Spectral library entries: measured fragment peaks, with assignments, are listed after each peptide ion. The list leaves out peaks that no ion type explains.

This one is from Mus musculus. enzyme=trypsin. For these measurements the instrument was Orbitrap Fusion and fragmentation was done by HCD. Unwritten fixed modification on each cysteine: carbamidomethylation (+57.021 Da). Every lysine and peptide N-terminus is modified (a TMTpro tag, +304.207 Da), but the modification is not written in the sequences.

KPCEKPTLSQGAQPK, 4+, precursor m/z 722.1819
101.071	7	imm. Q
274.691	18	y2++
305.215	13	whole tag
369.263	36	b1++
451.321	22	y1
519.318	13	b5+++
548.375	100	y2
659.409	12	y3-NH3
694.749	17	b10+++
713.755	28	b11+++
717.923	11	prec-NH3++++
737.432	19	b12+++
737.517	21	b1
778.477	21	b5++
780.120	30	b13+++
804.492	15	y5
1075.100	15	y14++
Confidence: secure, 99%

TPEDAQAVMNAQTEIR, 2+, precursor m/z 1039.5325
175.119	30	y1
305.215	32	whole tag
378.271	28	a1
406.264	88	b1
747.387	37	b4
818.420	16	b5
946.482	24	b6
962.473	37	y8
1017.516	54	b7
1030.524	25	prec-H2O++
1061.543	19	y9
1132.575	17	y10
1260.643	22	y11
1331.675	89	y12
1446.698	20	y13
1672.801	100	y15
Confidence: secure, 99%